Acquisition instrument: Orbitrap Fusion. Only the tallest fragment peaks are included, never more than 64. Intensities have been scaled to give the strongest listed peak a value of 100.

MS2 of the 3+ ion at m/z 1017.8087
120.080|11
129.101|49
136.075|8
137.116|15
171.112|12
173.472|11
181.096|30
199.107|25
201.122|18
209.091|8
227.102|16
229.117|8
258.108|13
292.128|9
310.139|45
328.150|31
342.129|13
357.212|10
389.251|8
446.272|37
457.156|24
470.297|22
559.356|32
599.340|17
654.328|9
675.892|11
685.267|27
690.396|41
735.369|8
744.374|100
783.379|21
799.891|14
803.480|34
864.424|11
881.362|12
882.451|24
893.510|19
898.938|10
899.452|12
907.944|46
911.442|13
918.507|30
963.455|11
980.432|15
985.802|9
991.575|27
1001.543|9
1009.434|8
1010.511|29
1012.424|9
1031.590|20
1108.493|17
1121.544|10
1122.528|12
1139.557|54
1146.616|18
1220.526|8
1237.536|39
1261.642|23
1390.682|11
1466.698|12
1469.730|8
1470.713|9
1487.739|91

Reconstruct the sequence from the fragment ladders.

The 3+ precursor ion, m/z 1017.8087, has neutral mass 3050.404 Da.

Take water plus a proton (19.018) as the start and read the y series from the C-terminus:
y? 389.251: +370.233 = a gap that this step does not resolve
y? 446.272: +57.021 = G
y? 559.356: +113.084 = L/I
y? 690.396: +131.040 = M
y? 803.480: +113.084 = L/I
y? 918.507: +115.027 = D
y? 1031.590: +113.083 = L/I
y? 1146.616: +115.026 = D
y? 1261.642: +115.026 = D
y? 1390.682: +129.040 = E
y? 1487.739: +97.057 = P
Intact peptide (MH+) less the final y ion: 1563.67 = a gap that this step does not resolve

Reading from the N-terminal end, the b series starts at a proton (1.007):
b2 229.117: +228.110 = a gap, perhaps D + L/I, or E + V, or M + P
b3 357.212: +128.095 = K
b4 470.297: +113.085 = L/I
b5 599.340: +129.043 = E
b? 881.362: +282.022 = a gap that this step does not resolve
b? 980.432: +99.070 = V
b? 1108.493: +128.061 = Q
b? 1237.536: +129.043 = E

The complement of y 1487.739 lies 327.14 from b 1237.536: a gap that this step does not resolve

From these steps alone: {228.110}KLE{282.022}VQE{327.14}PEDDLDLMLG{370.233}. L is written for L/I.

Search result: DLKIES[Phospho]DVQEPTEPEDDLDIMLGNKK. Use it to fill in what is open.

DL accounts for the 228.110 gap (calc. 228.111).
S[Phospho]D accounts for the 282.022 gap (calc. 282.025).
PTE accounts for the 327.14 gap (calc. 327.143).
NKK accounts for the 370.233 gap (calc. 370.233).
Total: 3050.404 Da calculated, 3050.404 Da from the precursor.

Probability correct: 0.99
Peak identities:
129.10 → y1-18
171.11 → LG internal
181.10 → PT-18 internal
199.11 → PT internal
201.12 → a2
209.09 → EP-18 internal
227.10 → EP internal
229.12 → b2
258.11 → QE internal
310.14 → EPT-18 internal
328.15 → EPT internal
342.13 → PED internal
357.21 → b3
389.25 → y3
446.27 → y4
457.16 → PEDD internal
470.30 → b4
559.36 → y5
599.34 → b5
685.27 → PEDDLD internal
690.40 → y6
735.37 → y13-18^2
744.37 → y13^2
799.89 → y14-18^2
803.48 → y7
881.36 → b7
882.45 → b8-98
898.94 → y16-18^2
899.45 → y16-18^2 isotope
907.94 → y16^2
918.51 → y8
963.46 → y17-18^2
980.43 → b8
1010.51 → b9-98
1031.59 → y9
1108.49 → b9
1139.56 → b10-98
1146.62 → y10
1237.54 → b10
1261.64 → y11
1390.68 → y12
1466.70 → b13-98
1469.73 → y13-18
1470.71 → y13-17
1487.74 → y13